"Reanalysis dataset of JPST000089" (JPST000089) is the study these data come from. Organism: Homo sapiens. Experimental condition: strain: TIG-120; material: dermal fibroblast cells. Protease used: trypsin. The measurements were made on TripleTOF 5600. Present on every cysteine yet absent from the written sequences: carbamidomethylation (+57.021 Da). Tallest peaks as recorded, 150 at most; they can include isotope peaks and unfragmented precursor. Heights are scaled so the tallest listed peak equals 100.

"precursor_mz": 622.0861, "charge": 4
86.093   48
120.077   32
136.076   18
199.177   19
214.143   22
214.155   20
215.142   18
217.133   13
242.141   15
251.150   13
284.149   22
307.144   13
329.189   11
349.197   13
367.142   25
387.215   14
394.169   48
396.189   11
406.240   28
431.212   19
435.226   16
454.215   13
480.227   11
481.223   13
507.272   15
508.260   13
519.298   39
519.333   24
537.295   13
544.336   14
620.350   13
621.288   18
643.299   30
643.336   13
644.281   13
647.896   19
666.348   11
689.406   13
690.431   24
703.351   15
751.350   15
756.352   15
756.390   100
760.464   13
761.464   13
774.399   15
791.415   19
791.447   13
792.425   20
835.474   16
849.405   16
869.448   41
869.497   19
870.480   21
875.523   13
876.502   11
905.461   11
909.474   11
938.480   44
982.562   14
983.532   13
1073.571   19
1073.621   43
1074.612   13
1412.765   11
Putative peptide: NDHLYILLSTLEPTDAGILGTTK (probable)
Molecular formula: C111H181N27O37; Calculated mass: 2484.3112 Da; Error: +1.7 ppm; Intensity explained: 16%; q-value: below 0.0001; Taxon: Homo sapiens; Observed mass: 2484.315 Da
Matched peaks: 136.08 = Imm-Y | 251.15 = y5-18^2+ | 367.14 = b3 | 435.23 = b7^2+ | 480.23 = b4 | 537.30 = y11^2+ | 689.41 = y7 | 756.35 = b6 | 760.46 = y8 | 869.45 = b7 | 1073.57 = y11 | 1412.77 = b12